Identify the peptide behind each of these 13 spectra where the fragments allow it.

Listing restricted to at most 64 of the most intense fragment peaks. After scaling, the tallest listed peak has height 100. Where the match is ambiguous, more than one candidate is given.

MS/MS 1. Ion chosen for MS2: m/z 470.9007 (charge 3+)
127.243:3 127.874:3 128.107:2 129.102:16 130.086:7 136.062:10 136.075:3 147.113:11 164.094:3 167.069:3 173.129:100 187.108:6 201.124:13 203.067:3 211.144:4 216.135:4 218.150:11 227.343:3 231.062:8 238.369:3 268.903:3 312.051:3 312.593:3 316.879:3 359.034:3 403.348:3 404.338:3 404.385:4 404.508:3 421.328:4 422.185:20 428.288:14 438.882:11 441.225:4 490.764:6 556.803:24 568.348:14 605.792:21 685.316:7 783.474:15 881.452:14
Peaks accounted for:
173.129: a2
556.803: y11-H3PO4(2+)
605.792: y11(2+)
129.102: y1-H2O
783.474: y8-H3PO4
568.348: y6-H3PO4
881.452: y8
428.288: y4
201.124: b2
218.150: y2
147.113: y1
231.062: int DD
130.086: y1-NH3
187.108: int VS
490.764: y9(2+)
211.144: int PL
441.225: y8(2+)
216.135: int SK
203.067: int DD-CO
Match: SIDDVSKAS(+79.97)PLAK
ID confidence: 95%
Calculated mass: 1409.6803 Da | Precursor mass error: -0.0 ppm | Cleavages seen: 6 of 12

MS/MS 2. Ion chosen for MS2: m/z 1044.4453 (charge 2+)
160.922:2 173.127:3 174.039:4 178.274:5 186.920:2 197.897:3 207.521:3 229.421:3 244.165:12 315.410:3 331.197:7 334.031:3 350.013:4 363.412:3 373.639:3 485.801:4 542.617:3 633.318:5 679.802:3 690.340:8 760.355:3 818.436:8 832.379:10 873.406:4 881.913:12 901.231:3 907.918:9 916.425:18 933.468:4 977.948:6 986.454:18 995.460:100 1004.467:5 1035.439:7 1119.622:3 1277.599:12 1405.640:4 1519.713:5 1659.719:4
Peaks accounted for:
995.460: p-H3PO4(2+)
881.913: y17(2+)
1277.599: y12
244.165: y2
832.379: y16(2+)
690.340: y7
818.436: y8
1035.439: p-H2O(2+)
331.197: y3
633.318: y6
1405.640: y13
1659.719: b17-H3PO4
873.406: y17-NH3(2+)
933.468: y9
760.355: y14(2+)
Match: SAS(+79.97)VGSNQSEQDKGSSQSPK
ID confidence: 85%
Close rivals: S(+79.97)ASVGSNQSEQDKGSSQSPK (confidence 10%)
Calculated mass: 2086.8804 Da | Precursor mass error: -2.1 ppm | Cleavages seen: 11 of 19

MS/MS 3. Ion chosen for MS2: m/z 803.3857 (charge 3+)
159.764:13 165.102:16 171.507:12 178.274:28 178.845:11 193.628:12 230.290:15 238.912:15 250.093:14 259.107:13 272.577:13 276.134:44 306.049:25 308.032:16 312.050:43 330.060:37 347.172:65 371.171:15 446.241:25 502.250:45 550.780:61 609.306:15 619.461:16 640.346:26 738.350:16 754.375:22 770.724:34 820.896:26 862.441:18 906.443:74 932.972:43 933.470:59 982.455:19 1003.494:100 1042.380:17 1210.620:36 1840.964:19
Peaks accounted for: -
Match: unknown

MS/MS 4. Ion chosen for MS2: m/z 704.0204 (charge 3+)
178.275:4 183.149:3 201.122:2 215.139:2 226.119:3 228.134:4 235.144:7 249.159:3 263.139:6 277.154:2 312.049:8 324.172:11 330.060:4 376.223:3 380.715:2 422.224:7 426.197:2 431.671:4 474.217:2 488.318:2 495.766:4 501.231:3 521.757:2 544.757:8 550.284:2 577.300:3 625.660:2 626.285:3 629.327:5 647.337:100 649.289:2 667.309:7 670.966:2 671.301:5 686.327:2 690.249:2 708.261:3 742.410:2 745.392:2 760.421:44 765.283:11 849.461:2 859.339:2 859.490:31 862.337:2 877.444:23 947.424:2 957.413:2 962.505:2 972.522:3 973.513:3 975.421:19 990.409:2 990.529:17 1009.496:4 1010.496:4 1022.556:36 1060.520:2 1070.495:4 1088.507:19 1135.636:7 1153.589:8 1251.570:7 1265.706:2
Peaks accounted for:
647.337: y6
760.421: y7
1022.556: y9
859.490: y8
877.444: y16(2+)
975.421: b9
1088.507: b10
990.529: b10-H3PO4
324.172: y6(2+)
765.283: b7
1153.589: b11-H3PO4
1251.570: b11
235.144: int YV-CO
1135.636: y10
422.224: y4
667.309: b7-H3PO4
263.139: int YV
629.327: y6-H2O
228.134: b2
1070.495: b10-H2O
376.223: int IYV
249.159: int IY-CO
708.261: b6
226.119: int PQ
501.231: int PQSST
550.284: y5
426.197: b4-H3PO4
1060.520: a10
742.410: y7-H2O
947.424: a9
277.154: int IY
380.715: y7(2+)
690.249: b6-H2O
862.337: b8
957.413: b9-H2O
Match: VQES(+79.97)PSGPLIYVLPQSSTK
ID confidence: 90%
Close rivals: VQESPS(+79.97)GPLIYVLPQSSTK (confidence 10%)
Calculated mass: 2109.0395 Da | Precursor mass error: -0.1 ppm | Cleavages seen: 12 of 18

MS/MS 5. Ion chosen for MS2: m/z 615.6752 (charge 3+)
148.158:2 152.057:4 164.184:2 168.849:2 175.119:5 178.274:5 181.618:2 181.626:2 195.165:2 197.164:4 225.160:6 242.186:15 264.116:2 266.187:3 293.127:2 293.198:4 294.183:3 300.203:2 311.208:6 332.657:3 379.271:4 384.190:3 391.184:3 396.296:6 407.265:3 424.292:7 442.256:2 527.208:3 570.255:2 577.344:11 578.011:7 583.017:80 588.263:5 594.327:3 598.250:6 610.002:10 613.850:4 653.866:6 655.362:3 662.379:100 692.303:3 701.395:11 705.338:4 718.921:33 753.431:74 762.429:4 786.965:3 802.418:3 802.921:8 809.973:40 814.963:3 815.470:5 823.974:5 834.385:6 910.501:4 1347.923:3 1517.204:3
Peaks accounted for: -
Match: no reliable match

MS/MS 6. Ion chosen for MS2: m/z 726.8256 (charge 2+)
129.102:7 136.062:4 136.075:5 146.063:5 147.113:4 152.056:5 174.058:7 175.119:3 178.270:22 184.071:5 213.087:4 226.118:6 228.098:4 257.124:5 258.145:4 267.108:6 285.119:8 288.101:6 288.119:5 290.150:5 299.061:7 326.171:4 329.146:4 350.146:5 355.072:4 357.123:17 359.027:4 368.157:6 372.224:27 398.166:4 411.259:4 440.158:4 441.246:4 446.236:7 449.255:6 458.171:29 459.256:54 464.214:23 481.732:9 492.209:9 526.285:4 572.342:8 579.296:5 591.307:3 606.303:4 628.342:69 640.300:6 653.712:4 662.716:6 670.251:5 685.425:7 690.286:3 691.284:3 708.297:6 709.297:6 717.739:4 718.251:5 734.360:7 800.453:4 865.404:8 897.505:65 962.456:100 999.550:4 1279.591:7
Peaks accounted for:
897.505: y8
459.256: y4
458.171: b4-H3PO4
372.224: y3
357.123: b3-H3PO4
572.342: y5
685.425: y6
129.102: y1-H2O
1279.591: y11
174.058: b1
449.255: y8(2+)
288.101: b2
640.300: y11(2+)
146.063: a1
670.251: b6-H3PO4
800.453: y7
258.145: y2-NH3
326.171: int PDL
411.259: int LISP
441.246: y4-H2O
147.113: y1
526.285: int PDLIS
591.307: y11-H3PO4(2+)
Match: (+42.01)-MNS(+79.97)TPDLISPQK
ID confidence: 80%
Close rivals: (+42.01)-MNST(+79.97)PDLISPQK (confidence 20%)

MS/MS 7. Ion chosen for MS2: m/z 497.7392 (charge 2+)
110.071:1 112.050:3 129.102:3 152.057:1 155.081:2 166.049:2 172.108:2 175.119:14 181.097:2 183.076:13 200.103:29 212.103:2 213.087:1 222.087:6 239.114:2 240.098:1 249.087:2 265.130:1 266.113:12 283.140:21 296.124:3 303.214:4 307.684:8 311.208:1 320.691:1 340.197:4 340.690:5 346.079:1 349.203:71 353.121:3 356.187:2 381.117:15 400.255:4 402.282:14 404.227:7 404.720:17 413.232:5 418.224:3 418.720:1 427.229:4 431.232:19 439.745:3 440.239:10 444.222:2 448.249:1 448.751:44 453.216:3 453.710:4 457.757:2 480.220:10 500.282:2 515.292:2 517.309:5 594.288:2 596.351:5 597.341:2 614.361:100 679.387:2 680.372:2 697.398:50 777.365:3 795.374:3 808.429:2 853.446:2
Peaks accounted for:
614.361: y5
349.203: y6-H3PO4(2+)
697.398: y6-H3PO4
448.751: p-H3PO4(2+)
200.103: b2
283.140: b3-H3PO4
381.117: b3
402.282: y3
175.119: y1
183.076: b2-NH3
307.684: y5(2+)
517.309: y4
413.232: y7-H3PO4(2+)
596.351: y5-H2O
453.710: y7-NH3(2+)
303.214: y2
795.374: y6
453.216: y7-H2O(2+)
353.121: a3
777.365: y6-H2O
594.288: b6-H3PO4
500.282: y4-NH3
597.341: y5-NH3
172.108: a2
213.087: int PD
Match: AQT(+79.97)PDVKR
ID confidence: 99%
Calculated mass: 993.4645 Da | Precursor mass error: -0.6 ppm | Cleavages seen: 6 of 7

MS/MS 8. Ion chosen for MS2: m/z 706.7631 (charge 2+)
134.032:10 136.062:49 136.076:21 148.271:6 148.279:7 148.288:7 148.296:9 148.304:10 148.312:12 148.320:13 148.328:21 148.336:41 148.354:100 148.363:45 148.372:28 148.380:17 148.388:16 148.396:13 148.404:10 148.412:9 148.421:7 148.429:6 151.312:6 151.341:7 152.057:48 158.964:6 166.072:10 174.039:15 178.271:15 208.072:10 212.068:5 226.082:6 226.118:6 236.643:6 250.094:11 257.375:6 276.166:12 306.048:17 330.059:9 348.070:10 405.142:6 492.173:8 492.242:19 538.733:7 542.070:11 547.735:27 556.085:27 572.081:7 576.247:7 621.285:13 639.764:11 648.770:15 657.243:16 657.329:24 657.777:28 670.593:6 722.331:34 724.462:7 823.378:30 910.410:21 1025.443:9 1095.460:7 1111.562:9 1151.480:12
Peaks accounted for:
722.331: y6
823.378: y7
657.777: p-H3PO4(2+)
547.735: y10-H3PO4(2+)
910.410: y8
136.076: immonium Y
492.242: y4
621.285: y5
276.166: y2
1151.480: y11-H3PO4
1025.443: y9
492.173: b5-H3PO4
576.247: y11-H3PO4(2+)
405.142: b4-H3PO4
Match: YGS(+79.97)DSTTESETR
ID confidence: 99%
Calculated mass: 1411.5140 Da | Precursor mass error: -1.7 ppm | Cleavages seen: 7 of 11

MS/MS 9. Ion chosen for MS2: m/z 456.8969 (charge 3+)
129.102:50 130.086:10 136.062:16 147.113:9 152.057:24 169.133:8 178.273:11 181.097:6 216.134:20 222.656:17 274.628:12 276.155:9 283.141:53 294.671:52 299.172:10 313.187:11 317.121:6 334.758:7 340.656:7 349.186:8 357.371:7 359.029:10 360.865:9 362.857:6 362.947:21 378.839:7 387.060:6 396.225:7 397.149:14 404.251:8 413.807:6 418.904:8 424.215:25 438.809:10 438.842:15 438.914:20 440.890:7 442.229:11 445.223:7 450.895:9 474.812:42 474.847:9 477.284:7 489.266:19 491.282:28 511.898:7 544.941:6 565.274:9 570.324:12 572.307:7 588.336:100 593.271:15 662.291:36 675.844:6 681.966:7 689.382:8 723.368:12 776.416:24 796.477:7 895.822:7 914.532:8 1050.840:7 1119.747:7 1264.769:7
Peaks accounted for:
588.336: y5
294.671: y5(2+)
129.102: y1-H2O
662.291: b6-H2O
491.282: y4
776.416: y7
216.134: b2
593.271: b5
397.149: b3
570.324: y5-H2O
442.229: int PSKE
313.187: int PSK
130.086: y1-NH3
299.172: b3-H3PO4
450.895: p-H2O(3+)
276.155: y2
147.113: y1
565.274: a5
689.382: y6
404.251: y3
340.656: b6(2+)
396.225: b4-H3PO4
Match: KST(+79.97)PVSTPSKEK
ID confidence: 90%
Close rivals: KS(+79.97)TPVSTPSKEK (confidence 10%)
Calculated mass: 1367.6698 Da | Precursor mass error: -0.7 ppm | Cleavages seen: 9 of 11

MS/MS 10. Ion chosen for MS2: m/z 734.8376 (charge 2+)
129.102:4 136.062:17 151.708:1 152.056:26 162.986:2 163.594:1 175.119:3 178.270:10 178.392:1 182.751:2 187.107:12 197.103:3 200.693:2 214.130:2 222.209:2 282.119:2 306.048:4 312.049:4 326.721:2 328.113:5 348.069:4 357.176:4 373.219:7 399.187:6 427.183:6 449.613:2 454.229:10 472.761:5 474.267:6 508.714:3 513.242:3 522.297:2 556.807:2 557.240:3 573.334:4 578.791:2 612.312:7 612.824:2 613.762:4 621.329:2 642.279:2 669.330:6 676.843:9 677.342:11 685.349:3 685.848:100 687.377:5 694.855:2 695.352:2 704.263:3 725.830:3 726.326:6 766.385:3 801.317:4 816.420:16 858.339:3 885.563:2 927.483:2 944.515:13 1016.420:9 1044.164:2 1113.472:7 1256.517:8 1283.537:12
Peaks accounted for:
685.848: p-H3PO4(2+)
816.420: y7
944.515: y8
373.219: y3
474.267: y4
427.183: b4-H3PO4
726.326: p-NH3(2+)
687.377: y6
472.761: y8(2+)
328.113: b3-H3PO4
573.334: y5
725.830: p-H2O(2+)
175.119: y1
522.297: y9(2+)
927.483: y8-NH3
621.329: y11-H3PO4(2+)
556.807: y10-H3PO4(2+)
Match: (+42.01)-SES(+79.97)VKENVTPTR
ID confidence: 95%
Close rivals: (+42.01)-S(+79.97)ESVKENVTPTR (confidence 5%)
Calculated mass: 1467.6607 Da | Precursor mass error: -0.0 ppm | Cleavages seen: 8 of 11

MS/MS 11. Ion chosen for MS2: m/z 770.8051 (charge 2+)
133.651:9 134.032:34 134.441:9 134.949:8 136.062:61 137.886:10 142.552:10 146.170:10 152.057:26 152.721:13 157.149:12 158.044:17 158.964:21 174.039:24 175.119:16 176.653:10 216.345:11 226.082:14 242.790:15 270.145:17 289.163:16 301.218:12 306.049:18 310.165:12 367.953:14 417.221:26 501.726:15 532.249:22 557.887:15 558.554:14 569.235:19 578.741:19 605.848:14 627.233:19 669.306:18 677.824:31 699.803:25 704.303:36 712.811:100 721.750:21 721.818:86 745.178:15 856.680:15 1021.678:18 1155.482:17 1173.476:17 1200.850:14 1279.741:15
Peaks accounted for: -
Match: no confident match

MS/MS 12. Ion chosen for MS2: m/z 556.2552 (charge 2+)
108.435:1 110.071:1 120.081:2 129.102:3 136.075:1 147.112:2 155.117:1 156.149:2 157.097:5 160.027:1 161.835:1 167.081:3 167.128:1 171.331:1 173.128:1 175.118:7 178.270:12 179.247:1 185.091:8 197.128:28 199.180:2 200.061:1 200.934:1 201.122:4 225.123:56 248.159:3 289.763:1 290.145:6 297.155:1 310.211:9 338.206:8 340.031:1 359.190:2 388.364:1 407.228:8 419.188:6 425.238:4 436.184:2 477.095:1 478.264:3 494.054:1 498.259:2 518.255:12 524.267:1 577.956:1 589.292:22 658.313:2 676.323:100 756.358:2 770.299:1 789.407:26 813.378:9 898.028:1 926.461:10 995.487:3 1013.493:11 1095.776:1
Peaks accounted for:
676.323: y6
225.123: b2-H3PO4
789.407: y7
589.292: y5
518.255: y4
338.206: b3-H3PO4
175.118: y1
290.145: y2
419.188: y3
425.238: b4-H3PO4
201.122: int IS
658.313: y6-H2O
436.184: b3
173.128: int IS-CO
Match: (+42.01)-S(+79.97)LISAVEDR
ID confidence: 99%
Calculated mass: 1110.4958 Da | Precursor mass error: +0.0 ppm | Cleavages seen: 7 of 8

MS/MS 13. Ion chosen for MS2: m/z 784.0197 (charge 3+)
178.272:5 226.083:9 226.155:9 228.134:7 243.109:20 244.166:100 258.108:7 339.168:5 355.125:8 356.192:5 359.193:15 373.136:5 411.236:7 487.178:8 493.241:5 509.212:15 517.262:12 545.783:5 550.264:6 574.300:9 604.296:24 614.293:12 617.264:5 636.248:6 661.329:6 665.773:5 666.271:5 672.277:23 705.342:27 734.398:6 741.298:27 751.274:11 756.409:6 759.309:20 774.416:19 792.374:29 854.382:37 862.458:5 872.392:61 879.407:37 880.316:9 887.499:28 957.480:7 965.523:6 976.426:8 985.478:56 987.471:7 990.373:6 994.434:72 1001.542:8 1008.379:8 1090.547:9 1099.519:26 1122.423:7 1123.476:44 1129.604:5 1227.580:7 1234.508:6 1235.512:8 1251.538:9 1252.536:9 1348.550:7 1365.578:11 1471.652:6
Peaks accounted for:
244.166: y2
994.434: y10
872.392: b8
985.478: b9
1123.476: y11
854.382: b8-H2O
879.407: y9
792.374: y8
887.499: b9-H3PO4
741.298: b7-H2O
705.342: y7
1099.519: b10
604.296: y6
672.277: b6
759.309: b7
243.109: int NQ
774.416: b8-H3PO4
509.212: b5
359.193: y3
614.293: b11(2+)
517.262: y5
1365.578: y13
1252.536: y12 M+1
1251.538: y12
226.155: y2-H2O
574.300: b6-H3PO4
355.125: int QED-H2O
1001.542: b10-H3PO4
976.426: y10-H2O
487.178: int NQED
1235.512: y12-NH3 M+1
411.236: b5-H3PO4
1227.580: b11
1348.550: y13-NH3
957.480: a9
258.108: int QE
228.134: int LN
1471.652: b13
661.329: b7-H3PO4
1234.508: y12-NH3
550.264: b10(2+)
493.241: b9(2+)
617.264: y12-H2O(2+)
373.136: int QED
356.192: int LNQ
1129.604: b11-H3PO4
Match: KGS(+79.97)GVYSLLNQEDSSTSSADPK
ID confidence: 99%
Calculated mass: 2349.0373 Da | Precursor mass error: -0.0 ppm | Cleavages seen: 15 of 21

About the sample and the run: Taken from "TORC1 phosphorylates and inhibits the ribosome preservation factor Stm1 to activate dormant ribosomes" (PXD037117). Species listed for the study: Saccharomyces cerevisiae and Homo sapiens. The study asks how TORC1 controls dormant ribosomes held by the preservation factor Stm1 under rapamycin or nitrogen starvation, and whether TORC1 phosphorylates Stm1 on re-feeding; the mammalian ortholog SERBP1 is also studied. Tandem mass spectra were obtained on Orbitrap Fusion Lumos.